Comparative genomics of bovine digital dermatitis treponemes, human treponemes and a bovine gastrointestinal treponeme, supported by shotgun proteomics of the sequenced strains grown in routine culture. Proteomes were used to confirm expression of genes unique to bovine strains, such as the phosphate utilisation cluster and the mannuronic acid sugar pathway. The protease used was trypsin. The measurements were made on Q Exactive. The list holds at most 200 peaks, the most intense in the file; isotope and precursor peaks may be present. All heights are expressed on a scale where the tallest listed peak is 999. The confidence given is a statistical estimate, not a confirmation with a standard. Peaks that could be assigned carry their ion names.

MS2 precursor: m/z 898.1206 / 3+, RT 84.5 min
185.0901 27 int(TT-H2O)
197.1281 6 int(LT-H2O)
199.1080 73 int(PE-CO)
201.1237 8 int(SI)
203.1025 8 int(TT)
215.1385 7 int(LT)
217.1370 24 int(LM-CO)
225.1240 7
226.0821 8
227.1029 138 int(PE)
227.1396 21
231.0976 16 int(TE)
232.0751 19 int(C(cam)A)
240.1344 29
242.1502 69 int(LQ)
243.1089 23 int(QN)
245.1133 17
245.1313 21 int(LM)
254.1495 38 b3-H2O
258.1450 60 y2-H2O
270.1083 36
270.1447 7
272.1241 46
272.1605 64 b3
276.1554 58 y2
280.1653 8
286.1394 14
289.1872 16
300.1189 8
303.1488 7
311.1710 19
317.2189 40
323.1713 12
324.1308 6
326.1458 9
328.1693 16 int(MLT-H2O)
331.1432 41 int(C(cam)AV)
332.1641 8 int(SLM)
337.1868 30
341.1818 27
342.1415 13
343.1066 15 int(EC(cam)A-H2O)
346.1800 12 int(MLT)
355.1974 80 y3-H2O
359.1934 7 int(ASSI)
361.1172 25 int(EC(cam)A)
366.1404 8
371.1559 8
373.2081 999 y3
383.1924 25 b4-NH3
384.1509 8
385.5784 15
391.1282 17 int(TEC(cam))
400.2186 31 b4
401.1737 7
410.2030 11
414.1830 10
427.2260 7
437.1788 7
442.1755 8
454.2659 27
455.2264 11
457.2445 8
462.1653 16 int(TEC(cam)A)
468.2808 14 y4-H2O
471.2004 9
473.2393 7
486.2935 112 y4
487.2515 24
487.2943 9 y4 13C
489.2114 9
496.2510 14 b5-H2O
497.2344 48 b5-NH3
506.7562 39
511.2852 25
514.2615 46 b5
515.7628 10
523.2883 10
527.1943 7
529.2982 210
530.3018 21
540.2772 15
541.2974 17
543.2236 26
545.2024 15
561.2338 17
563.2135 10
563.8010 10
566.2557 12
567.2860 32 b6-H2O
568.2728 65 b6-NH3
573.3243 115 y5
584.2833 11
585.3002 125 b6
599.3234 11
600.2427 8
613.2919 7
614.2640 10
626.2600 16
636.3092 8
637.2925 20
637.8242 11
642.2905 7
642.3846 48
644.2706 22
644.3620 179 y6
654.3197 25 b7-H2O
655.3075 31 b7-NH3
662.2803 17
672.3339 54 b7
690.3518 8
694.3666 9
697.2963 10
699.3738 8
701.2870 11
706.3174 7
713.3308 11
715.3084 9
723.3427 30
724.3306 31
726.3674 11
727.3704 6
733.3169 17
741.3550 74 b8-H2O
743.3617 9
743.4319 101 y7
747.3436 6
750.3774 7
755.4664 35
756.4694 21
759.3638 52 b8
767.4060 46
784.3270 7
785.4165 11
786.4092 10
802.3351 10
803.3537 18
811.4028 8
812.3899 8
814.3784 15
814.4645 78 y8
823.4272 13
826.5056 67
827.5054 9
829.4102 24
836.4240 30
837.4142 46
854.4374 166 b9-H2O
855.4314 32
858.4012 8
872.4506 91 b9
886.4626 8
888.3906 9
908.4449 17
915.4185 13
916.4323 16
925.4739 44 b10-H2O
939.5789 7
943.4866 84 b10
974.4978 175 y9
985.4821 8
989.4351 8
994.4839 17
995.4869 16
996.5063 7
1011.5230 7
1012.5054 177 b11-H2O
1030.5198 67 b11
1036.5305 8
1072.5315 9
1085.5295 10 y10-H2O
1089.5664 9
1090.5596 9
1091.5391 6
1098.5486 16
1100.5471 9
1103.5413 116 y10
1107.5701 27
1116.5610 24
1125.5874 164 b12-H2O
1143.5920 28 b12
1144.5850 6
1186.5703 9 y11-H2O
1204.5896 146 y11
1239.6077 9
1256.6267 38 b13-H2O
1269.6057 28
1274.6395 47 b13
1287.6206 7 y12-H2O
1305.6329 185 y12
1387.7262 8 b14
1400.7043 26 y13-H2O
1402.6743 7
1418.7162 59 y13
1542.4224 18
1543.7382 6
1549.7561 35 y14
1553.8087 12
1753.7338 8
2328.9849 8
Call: SALQNASSIASLMLTTEC(cam)AVASIPEK
Certainty: secure, 99%
Chemical formula: C113H194N30O41S2 | Calculated mass: 2691.3459 Da | Precursor mass error: -2.2 ppm | Backbone bonds with an ion: 22 of 25 | Source protein: Chaperonin GroEL (groL, A0A0B7GQ81) | Stretches of unproven order: S1-L3, E25-K26